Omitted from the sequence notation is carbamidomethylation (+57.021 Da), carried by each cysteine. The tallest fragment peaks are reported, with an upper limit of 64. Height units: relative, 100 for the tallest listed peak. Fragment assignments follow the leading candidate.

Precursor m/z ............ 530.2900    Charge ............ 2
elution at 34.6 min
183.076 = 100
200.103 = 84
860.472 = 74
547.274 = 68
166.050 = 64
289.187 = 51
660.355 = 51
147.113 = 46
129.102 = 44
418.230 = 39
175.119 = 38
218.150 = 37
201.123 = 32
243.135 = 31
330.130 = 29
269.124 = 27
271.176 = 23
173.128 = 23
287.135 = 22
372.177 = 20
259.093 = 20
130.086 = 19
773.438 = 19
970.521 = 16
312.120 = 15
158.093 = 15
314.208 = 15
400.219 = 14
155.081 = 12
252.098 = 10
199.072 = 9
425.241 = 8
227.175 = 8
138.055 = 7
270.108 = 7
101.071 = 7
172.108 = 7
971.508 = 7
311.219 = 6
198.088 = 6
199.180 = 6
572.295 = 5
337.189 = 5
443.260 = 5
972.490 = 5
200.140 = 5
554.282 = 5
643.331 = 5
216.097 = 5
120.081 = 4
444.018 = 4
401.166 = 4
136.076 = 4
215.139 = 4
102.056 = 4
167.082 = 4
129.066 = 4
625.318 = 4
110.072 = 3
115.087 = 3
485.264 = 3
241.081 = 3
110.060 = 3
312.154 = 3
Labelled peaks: 101.071: Q immonium, 102.056: E immonium, 129.102: y1-H2O, 130.086: y1-NH3, 147.113: y1, 172.108: a2, 183.076: b2-NH3, 198.088: int. QS-H2O, 199.180: int. LI-CO, 200.103: b2, 200.140: y2-H2O, 201.123: y2-NH3, 215.139: int. IE-CO, 216.097: int. QS, 218.150: y2, 227.175: int. LI, 241.081: int. EE-H2O, 243.135: int. IE, 259.093: int. EE, 269.124: b3-H2O, 270.108: b3-NH3, 271.176: y3-H2O, 287.135: b3, 289.187: y3, 312.120: int. EEA-H2O, 314.208: int. SLI, 330.130: int. EEA, 372.177: int. IEE, 400.219: b4, 401.166: int. EEAA, 418.230: y4, 485.264: int. LIEE, 547.274: y5, 625.318: b6-NH3, 643.331: y6-NH3, 660.355: y6, 773.438: y7, 860.472: y8, 970.521: y9-H2O, 971.508: y9-NH3
Likeliest peptide: AQSLIEEAAK
Estimated confidence: 99%
PTMs: none; Formula: C45H78N12O17; Mass error: +4.4 ppm; Backbone bonds with an ion: 8 of 9; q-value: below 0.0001; Protein: V-type ATP synthase subunit I (atpI, A0A0B7GQ65); Position in protein: 55-64; Precursor neutral mass: 1058.565 Da

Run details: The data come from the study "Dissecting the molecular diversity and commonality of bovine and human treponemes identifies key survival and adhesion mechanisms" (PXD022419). Recorded for this sample: material: cell pellet. For digestion, trypsin was used. Instrument for these spectra: Q Exactive.